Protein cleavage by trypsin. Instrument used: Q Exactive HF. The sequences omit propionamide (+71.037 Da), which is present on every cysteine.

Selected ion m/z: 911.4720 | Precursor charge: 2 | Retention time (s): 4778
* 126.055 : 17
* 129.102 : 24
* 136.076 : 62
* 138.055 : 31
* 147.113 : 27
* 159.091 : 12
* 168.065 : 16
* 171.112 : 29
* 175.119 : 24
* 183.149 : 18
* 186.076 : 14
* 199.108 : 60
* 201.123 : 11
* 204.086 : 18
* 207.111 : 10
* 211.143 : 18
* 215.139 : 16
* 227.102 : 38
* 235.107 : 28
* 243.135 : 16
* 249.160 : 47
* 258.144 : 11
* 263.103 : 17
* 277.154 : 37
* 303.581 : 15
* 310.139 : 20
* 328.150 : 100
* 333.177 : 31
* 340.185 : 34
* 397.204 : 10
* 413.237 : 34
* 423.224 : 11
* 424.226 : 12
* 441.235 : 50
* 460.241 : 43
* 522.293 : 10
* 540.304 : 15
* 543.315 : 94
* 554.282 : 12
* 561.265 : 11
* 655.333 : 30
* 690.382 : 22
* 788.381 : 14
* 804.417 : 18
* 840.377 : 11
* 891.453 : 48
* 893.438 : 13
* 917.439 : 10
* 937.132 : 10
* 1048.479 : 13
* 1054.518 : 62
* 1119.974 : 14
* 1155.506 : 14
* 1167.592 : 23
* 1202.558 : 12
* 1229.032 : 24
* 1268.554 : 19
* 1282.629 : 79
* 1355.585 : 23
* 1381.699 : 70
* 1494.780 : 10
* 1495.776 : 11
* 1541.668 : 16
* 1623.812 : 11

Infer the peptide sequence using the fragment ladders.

Precursor (2+) at m/z 911.4720: neutral mass 1820.929 Da.

y series, reading in from the C-terminus, initial value water plus a proton (19.018):
y1 147.113: +128.095 = K
y? 333.177: +186.064 = a mass that would fit W, or A + D, or E + G
y? 543.315: +210.138 = a mass that would fit L/I + P
y? 690.382: +147.067 = F
y? 804.417: +114.035 = N
y? 891.453: +87.036 = S
y? 1054.518: +163.065 = Y
y? 1167.592: +113.074 = L/I
y? 1282.629: +115.037 = D
y? 1381.699: +99.070 = V
y? 1494.780: +113.081 = L/I
y? 1623.812: +129.032 = E
The last y ion falls 198.12 short of MH+, which corresponds to a mass that would fit V + V

The b ladder begins at 1.007 (a proton) and is read from the N-terminus:
b2 199.108: +198.101 = a mass that would fit P + T
b3 328.150: +129.042 = E
b4 441.235: +113.085 = L/I
b5 540.304: +99.069 = V
b6 655.333: +115.029 = D

What the steps support is [198.101]ELVDLYSNF[210.138][186.064]K; they leave the rest open. I and L are not distinguished.

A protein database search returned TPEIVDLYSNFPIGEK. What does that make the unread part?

- TP: calculated 198.100, observed 198.101
- PI: calculated 210.137, observed 210.138
- GE: calculated 186.064, observed 186.064
The whole peptide comes to 1820.920 Da, against 1820.929 measured.

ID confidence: fairly confident, 90%
Fragment assignments: y1 = 147.11, y3 = 333.18, y5 = 543.32, y6 = 690.38, y7 = 804.42, y8 = 891.45, y9 = 1054.52, y10 = 1167.59, y11 = 1282.63, y12 = 1381.70, y13 = 1494.78, y14 = 1623.81, b2 = 199.11, b3 = 328.15, b4 = 441.24, b5 = 540.30, b6 = 655.33, y1-H2O = 129.10, y2-H2O = 258.14, b3-H2O = 310.14, b4-H2O = 423.22, b5-H2O = 522.29, a2 = 171.11, a4 = 413.24, PI-CO internal = 183.15, PI internal = 211.14, EI-CO internal = 215.14, PE internal = 227.10, EI internal = 243.14, PEI internal = 340.19, PEIVD internal = 554.28, Imm-Y = 136.08, y13 13C = 1495.78
Probable second peptide in the scan: IYFAGTETATHWSGYMEGAVEAGER [z=3] - y1 = 175.12, b2 = 277.15, b3 = 424.23, y5 = 561.27, y10 = 1048.48, y12 = 1268.55, y13 = 1355.59, y14 = 1541.67